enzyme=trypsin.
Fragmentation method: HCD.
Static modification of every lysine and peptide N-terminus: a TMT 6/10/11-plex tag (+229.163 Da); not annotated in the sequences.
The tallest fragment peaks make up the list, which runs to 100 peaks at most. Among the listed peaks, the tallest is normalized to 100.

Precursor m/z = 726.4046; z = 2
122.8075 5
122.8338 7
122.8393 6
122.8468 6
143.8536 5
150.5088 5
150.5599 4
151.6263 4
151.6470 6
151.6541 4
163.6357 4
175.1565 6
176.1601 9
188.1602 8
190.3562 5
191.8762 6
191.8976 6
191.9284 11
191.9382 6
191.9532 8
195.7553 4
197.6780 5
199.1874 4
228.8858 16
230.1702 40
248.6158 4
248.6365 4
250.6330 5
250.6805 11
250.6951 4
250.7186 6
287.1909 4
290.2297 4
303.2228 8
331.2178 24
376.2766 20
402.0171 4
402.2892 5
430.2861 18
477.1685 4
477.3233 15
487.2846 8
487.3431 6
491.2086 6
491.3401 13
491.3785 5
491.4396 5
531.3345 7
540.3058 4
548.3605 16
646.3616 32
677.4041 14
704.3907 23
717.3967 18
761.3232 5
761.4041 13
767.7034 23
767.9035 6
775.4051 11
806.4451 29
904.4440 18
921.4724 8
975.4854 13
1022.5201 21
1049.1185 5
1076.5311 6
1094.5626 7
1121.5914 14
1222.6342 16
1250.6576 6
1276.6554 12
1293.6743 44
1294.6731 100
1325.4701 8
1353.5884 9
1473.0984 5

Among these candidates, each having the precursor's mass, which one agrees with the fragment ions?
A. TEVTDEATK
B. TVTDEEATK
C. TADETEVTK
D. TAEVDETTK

B; TVTDEEATK. b and y ions matched to peaks: 10 for A, 16 for B, 6 for C and 6 for D.

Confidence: 0.99
Identified fragments:
mz,ion
376.2766,y1+
477.3233,y2+
548.3605,y3+
677.4041,y4+
806.4451,y5+
921.4724,y6+
1022.5201,y7+
1121.5914,y8+
331.2178,b1+
430.2861,b2+
531.3345,b3+
646.3616,b4+
775.4051,b5+
904.4440,b6+
975.4854,b7+
1076.5311,b8+
303.2228,a1+
402.2892,a2+
717.3967,precursor-H2O++
230.1702,tag ion